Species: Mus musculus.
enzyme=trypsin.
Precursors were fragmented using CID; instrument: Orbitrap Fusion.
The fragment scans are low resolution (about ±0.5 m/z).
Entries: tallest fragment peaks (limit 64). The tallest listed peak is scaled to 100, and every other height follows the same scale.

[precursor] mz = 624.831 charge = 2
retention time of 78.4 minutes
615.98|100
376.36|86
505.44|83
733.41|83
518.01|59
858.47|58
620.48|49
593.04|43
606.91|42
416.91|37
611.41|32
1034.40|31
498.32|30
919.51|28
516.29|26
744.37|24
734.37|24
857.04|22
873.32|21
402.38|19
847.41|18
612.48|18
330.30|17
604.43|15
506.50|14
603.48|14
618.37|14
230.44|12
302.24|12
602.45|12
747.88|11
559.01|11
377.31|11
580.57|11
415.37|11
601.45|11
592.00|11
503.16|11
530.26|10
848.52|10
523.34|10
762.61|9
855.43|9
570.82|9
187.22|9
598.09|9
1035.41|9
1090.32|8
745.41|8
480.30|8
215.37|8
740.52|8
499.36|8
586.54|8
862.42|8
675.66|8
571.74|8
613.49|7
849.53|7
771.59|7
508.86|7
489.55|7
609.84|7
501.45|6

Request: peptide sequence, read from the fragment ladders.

Precursor m/z 624.831, charge 2+, neutral mass 1247.647 Da.

Starting from water plus a proton (19.018), the y series reads from the C-terminus:
y1 376.36: +357.34 = K(+229.16)
y2 505.44: +129.08 = E
y3 620.48: +115.04 = D
y4 733.41: +112.93 = L/I
y5 862.42: +129.01 = E
y6 919.51: +57.09 = G
y7 1034.40: +114.89 = D
From the end of the y ladder to the whole peptide (MH+): 214.25 = a gap that fits D + V, or L/I + T (order open)

The b-ion series, read from the N-terminus, with a start of 1.007 (one proton):
b2 215.37: +214.36 = a gap that fits D + V, or L/I + T (order open)
b3 330.30: +114.93 = D
b(n) 516.29: +185.99 = a gap that fits W, or A + D, or E + G, or S + V (order open)
b(n) 744.37: +228.08 = a gap that fits D + L/I, or E + V, or M + P, or N + N (order open)
b(n) 873.32: +128.95 = E
Difference between MH+ less water and the last b ion: 357.32 = K(+229.16)

Sequence with mass gaps: [214.36 Da]DGELDEK[TMT6plex]. L is written for L/I.

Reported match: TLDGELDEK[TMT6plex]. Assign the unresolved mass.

The gap of 214.36 is TL, calculated 214.132.
Whole peptide: calculated 1247.645 Da, measured 1247.647.

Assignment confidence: 0.99
Assigned peaks: 187.22 a2, 215.37 b2, 302.24 a3, 330.30 b3, 376.36 y1, 377.31 y1 13C, 498.32 b5-H2O, 499.36 b5-H2O 13C, 505.44 y2, 506.50 y2 13C, 508.86 y7-H2O^2+, 516.29 b5, 518.01 y7^2+, 602.45 y3-H2O, 611.41 b6-H2O, 615.98 prec-H2O^2+, 620.48 y3, 733.41 y4, 734.37 y4 13C, 744.37 b7, 745.41 b7 13C, 855.43 b8-H2O, 862.42 y5, 873.32 b8, 919.51 y6, 1034.40 y7, 1035.41 y7 13C